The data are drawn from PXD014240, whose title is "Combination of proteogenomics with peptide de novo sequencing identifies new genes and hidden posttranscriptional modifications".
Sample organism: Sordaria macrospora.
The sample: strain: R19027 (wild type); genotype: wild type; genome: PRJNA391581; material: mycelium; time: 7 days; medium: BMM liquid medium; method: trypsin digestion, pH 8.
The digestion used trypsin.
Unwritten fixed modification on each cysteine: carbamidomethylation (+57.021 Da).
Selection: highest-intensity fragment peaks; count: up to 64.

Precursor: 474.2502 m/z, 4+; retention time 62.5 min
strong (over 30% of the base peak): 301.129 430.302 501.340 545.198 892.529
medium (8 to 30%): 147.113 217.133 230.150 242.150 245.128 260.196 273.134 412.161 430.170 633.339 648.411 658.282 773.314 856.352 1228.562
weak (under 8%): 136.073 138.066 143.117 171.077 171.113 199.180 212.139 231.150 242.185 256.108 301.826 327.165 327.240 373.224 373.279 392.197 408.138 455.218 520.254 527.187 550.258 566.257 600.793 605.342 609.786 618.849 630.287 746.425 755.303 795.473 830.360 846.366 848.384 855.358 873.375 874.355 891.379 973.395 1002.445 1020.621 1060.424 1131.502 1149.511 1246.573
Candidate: HYEDLN[+0.9840]TKPFFAGLIK
Probability correct: 99%
Chemical formula: C90H132N20O25
Cleavages seen: 14 of 15
Protein: Nucleoside diphosphate kinase (SMACR_04392, A0A8S8ZKY4)
Protein positions: 177-192
Organism: Sordaria macrospora
Neutral mass: 1892.972 Da
Ion assignments: 136.073: immonium Y; 143.117: internal GL-CO; 147.113: y1; 171.113: internal GL; 212.139: internal TK-H2O; 217.133: internal PF-CO; 230.150: internal TK; 242.150: internal AGL; 242.185: y2-H2O; 245.128: internal PF; 260.196: y2; 273.134: a2; 301.129: b2; 373.224: internal KPF; 373.279: y3; 392.197: internal PFF; 408.138: internal YED; 412.161: b3-H2O; 430.170: b3; 430.302: y4; 501.340: y5; 520.254: internal PFFAG; 527.187: b4-H2O; 545.198: b4; 550.258: b9^2; 618.849: y11^2; 630.287: a5; 633.339: internal PFFAGL; 648.411: y6; 658.282: b5; 755.303: b6-H2O; 773.314: b6; 795.473: y7; 846.366: a7; 856.352: b7-H2O; 874.355: b7; 892.529: y8; 1002.445: b8; 1020.621: y9; 1228.562: b10-H2O; 1246.573: b10